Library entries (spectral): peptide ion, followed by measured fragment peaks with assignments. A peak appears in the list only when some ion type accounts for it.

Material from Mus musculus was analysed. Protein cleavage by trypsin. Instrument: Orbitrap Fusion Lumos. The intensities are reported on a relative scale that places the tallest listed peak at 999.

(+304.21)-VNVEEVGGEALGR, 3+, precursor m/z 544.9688
659.348(999) y7
518.328(819) b2
102.056(667) Imm-E
617.401(506) b3
746.444(366) b4
305.216(335) whole tag
887.463(296) y9
875.493(241) b5
175.120(237) y1
758.428(202) y8
Chance of being right: 0.99

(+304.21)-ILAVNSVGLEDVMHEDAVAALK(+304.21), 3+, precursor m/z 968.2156
110.072(999) Imm-H
451.322(942) y1
418.300(836) b1
602.423(800) b3
701.492(724) b4
706.480(688) y4
531.386(573) b2
635.444(566) y3
390.306(418) a1
564.401(388) y2
902.573(321) b6
815.535(318) b5
305.217(303) whole tag
805.550(240) y5
1058.660(227) b8
382.137(194) int. HED
1001.634(190) b7
876.591(181) y6
453.174(168) int. HEDA
983.632(160) b7-H2O
884.556(158) b6-H2O
415.182(140) int. GLED
171.114(138) int. AV
267.109(130) int. HE
269.106(126) int. MH
1121.647(122) y8 isotope
1120.647(119) y8
Chance of being right: 0.99